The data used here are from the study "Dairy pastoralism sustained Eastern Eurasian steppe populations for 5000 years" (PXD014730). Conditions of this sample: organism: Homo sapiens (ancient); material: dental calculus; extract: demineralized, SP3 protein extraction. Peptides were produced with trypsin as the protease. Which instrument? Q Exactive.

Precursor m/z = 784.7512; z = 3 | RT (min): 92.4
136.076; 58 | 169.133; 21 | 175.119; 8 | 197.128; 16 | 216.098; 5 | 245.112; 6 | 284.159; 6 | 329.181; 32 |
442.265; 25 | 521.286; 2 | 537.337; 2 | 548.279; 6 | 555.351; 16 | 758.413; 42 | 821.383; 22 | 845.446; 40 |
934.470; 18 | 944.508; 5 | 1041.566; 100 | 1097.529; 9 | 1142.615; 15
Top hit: IASMGFDVLYLTPVSPIGTTNR
Match confidence: 90%
Monoisotopic mass: 2351.2195 Da | Mass error: +5.2 ppm | Intensity explained: 82% | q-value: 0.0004
Fragment ions:
- y1, 175.119
- y5, 548.279
- y7, 758.413
- y8, 845.446
- y9, 944.508
- y10, 1041.566
- y10²⁺, 521.286
- y11, 1142.615
- b8, 821.383
- b9, 934.470
- b10, 1097.529
- internal-PV-CO, 169.133
- internal-PV, 197.128
- internal-TN, 216.098
- internal-PVS, 284.159
- immonium Y, 136.076